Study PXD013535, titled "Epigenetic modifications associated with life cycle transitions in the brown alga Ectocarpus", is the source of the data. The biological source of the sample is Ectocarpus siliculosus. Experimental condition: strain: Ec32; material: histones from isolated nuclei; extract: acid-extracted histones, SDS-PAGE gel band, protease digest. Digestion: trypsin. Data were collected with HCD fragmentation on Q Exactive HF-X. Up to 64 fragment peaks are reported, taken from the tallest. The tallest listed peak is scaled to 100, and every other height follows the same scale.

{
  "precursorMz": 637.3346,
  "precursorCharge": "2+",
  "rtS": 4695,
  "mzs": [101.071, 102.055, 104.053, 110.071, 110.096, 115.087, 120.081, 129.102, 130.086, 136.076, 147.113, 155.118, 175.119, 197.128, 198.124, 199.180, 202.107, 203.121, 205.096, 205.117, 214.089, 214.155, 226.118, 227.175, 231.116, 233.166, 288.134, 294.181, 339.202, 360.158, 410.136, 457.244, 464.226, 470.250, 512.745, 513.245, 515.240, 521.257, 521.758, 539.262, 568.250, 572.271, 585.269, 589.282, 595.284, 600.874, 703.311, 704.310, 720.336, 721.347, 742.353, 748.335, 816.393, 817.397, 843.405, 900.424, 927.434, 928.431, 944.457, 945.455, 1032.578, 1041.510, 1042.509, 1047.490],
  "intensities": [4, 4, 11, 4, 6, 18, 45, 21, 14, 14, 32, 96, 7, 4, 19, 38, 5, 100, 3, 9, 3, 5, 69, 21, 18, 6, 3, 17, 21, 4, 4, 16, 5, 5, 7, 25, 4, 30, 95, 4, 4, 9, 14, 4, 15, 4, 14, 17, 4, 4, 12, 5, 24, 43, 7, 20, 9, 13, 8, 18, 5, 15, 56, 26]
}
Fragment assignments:
175.119  y1
595.284  y5
742.353  y6
843.405  y7
900.424  y8
1047.490  y9
227.175  b2
515.240  y9-H2O 2+
572.271  y10-NH3 2+
199.180  a2
104.053  Imm-M
120.081  Imm-F
Putative peptide: LLFGTFGSLM[+31.9898]R
Probability correct: 75%